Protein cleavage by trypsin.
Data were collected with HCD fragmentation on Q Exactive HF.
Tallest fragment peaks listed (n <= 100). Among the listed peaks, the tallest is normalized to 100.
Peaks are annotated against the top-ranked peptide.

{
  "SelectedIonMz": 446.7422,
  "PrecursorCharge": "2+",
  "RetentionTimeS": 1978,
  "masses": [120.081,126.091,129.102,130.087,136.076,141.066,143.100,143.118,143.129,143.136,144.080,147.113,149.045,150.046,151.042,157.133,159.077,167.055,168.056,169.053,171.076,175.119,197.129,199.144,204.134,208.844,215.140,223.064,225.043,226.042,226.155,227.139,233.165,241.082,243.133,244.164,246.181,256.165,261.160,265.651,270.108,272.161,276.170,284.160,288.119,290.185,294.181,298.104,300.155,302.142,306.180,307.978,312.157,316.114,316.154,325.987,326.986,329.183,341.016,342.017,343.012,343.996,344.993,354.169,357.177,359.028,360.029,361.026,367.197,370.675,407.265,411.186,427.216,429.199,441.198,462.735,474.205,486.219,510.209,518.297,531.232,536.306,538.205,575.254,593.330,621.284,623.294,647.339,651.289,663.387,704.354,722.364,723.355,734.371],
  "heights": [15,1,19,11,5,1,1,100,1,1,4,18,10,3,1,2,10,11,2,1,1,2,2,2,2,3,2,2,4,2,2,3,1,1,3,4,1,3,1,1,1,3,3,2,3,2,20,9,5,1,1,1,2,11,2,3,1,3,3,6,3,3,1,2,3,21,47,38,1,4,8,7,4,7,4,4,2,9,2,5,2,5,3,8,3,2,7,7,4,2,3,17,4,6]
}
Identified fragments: y1 (147.11), y2 (294.18), y3 (407.27), y4 (536.31), y5 (593.33), b2 (300.16), b3 (357.18), b4 (486.22), y1-H2O (129.10), y1-NH3 (130.09), y2-H2O (276.17), y4-H2O (518.30), a1 (159.08), a2 (272.16), a3 (329.18), imm F (120.08)
First choice: [+57.0215]-EIGEIFK
Assignment confidence: likely
Alternative assignments: E[+57.0215]IGEIFK (unlikely)
Neutral mass: 891.470 Da